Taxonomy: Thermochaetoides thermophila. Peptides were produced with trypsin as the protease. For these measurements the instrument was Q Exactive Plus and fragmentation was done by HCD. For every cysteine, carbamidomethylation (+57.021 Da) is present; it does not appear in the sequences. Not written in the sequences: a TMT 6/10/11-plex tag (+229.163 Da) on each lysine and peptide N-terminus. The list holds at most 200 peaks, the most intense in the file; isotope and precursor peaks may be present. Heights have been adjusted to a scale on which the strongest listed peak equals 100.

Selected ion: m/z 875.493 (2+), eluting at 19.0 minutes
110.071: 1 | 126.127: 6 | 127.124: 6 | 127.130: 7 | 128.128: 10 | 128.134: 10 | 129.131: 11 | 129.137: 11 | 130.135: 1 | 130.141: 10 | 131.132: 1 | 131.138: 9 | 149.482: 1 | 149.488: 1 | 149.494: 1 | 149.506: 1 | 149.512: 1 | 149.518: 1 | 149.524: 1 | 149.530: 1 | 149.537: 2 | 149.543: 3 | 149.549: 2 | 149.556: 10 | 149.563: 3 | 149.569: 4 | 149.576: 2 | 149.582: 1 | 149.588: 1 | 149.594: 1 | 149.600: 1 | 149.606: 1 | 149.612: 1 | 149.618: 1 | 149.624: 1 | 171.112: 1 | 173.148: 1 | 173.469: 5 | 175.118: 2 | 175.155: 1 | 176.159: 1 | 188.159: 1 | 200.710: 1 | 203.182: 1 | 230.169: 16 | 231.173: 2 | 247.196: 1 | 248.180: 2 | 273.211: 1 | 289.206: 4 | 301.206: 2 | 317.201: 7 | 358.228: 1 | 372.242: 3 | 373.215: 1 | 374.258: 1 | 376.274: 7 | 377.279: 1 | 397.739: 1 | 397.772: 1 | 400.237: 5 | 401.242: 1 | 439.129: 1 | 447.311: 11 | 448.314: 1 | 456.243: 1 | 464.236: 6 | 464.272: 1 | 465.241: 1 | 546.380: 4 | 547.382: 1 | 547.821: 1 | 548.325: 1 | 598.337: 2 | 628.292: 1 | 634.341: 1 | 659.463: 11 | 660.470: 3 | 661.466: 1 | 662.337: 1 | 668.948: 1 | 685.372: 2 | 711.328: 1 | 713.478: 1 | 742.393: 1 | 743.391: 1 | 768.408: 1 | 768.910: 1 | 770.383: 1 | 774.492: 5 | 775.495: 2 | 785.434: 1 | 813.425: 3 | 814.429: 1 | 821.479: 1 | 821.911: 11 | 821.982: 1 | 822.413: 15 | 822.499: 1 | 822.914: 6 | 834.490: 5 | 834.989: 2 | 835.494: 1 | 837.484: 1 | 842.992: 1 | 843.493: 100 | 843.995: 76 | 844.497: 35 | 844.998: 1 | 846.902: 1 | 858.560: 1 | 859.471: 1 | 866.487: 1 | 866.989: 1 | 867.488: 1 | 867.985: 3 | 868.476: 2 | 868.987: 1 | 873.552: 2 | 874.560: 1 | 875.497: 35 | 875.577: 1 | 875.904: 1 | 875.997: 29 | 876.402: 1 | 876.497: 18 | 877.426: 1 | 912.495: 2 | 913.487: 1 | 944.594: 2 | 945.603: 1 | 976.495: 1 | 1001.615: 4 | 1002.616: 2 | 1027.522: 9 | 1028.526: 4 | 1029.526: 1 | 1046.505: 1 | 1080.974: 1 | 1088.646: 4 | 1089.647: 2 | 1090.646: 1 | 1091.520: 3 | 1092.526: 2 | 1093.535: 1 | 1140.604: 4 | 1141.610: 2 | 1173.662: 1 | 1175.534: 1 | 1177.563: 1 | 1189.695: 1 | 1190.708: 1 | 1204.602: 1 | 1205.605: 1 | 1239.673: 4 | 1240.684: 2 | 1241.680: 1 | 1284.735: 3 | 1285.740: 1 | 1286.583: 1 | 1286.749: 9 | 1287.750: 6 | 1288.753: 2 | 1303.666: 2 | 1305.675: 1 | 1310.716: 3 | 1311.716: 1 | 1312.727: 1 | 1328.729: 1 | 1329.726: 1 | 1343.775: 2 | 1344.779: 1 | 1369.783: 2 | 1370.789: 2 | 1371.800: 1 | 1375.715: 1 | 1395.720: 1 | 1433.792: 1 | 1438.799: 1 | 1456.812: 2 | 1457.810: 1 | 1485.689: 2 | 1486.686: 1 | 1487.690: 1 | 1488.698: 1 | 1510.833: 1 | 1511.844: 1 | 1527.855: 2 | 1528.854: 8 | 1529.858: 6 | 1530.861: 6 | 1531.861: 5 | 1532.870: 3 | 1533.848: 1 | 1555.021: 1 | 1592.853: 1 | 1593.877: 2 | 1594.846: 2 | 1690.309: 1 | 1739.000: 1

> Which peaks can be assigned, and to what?
- 376.274: y1
- 447.311: y2
- 546.380: y3
- 659.463: y4
- 774.492: y5
- 873.552: y6
- 944.594: y7
- 1001.615: y8
- 1088.646: y9
- 1189.695: y10
- 1286.749: y11
- 1433.792: y12
- 317.201: b1
- 464.236: b2
- 662.337: b4
- 877.426: b7
- 976.495: b8
- 1091.520: b9
- 1204.602: b10
- 1303.666: b11
- 1369.783: y12-CH4SO
- 400.237: b2-CH4SO
- 598.337: b4-CH4SO
- 685.372: b5-CH4SO
- 742.393: b6-CH4SO
- 813.425: b7-CH4SO
- 912.495: b8-CH4SO
- 1027.522: b9-CH4SO
- 1140.604: b10-CH4SO
- 1239.673: b11-CH4SO
- 1310.716: b12-CH4SO
- 289.206: a1
- 634.341: a4
- 843.493: parent-CH4SO²⁺
- 866.487: parent-H2O²⁺
- 875.497: parent²⁺
- 230.169: whole tag
- 126.127: reporter ion
- 127.124: reporter ion
- 127.130: reporter ion
- 128.128: reporter ion
- 128.134: reporter ion
- 129.131: reporter ion
- 129.137: reporter ion
- 130.135: reporter ion
- 130.141: reporter ion
- 131.132: reporter ion
- 131.138: reporter ion
- 231.173: whole tag isotope
- 377.279: y1 isotope
- 401.242: b2-CH4SO isotope
- 448.314: y2 isotope
- 465.241: b2 isotope
- 547.382: y3 isotope
- 660.470: y4 isotope
- 743.391: b6-CH4SO isotope
- 775.495: y5 isotope
- 814.429: b7-CH4SO isotope
- 843.995: parent-CH4SO²⁺ isotope
- 844.497: parent-CH4SO²⁺ 2nd isotope
- 844.998: parent-CH4SO²⁺ 3rd isotope
- 866.989: parent-H2O²⁺ isotope
- 867.488: parent-H2O²⁺ 2nd isotope
- 867.985: parent-H2O²⁺ 3rd isotope
- 874.560: y6 isotope
- 875.997: parent²⁺ isotope
- 876.497: parent²⁺ 2nd isotope
- 945.603: y7 isotope
- 1002.616: y8 isotope
- 1028.526: b9-CH4SO isotope
- 1029.526: b9-CH4SO 2nd isotope
- 1089.647: y9 isotope
- 1090.646: y9 2nd isotope
- 1092.526: b9 isotope
- 1093.535: b9 2nd isotope
- 1141.610: b10-CH4SO isotope
- 1190.708: y10 isotope
- 1205.605: b10 isotope
- 1240.684: b11-CH4SO isotope
- 1241.680: b11-CH4SO 2nd isotope
- 1287.750: y11 isotope
- 1288.753: y11 2nd isotope
- 1311.716: b12-CH4SO isotope
- 1312.727: b12-CH4SO 2nd isotope
- 1370.789: y12-CH4SO isotope
- 1371.800: y12-CH4SO 2nd isotope

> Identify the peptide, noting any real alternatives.
1) SM(ox)PTSGAVDLVAK - almost certain, 99%

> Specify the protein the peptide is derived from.
Phosphoglucomutase (CTHT_0010310, G0S0K2, Chaetomium thermophilum), residues 324 to 336.

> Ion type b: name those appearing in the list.
b1, b2, b4, b7, b8, b9, b10 and b11.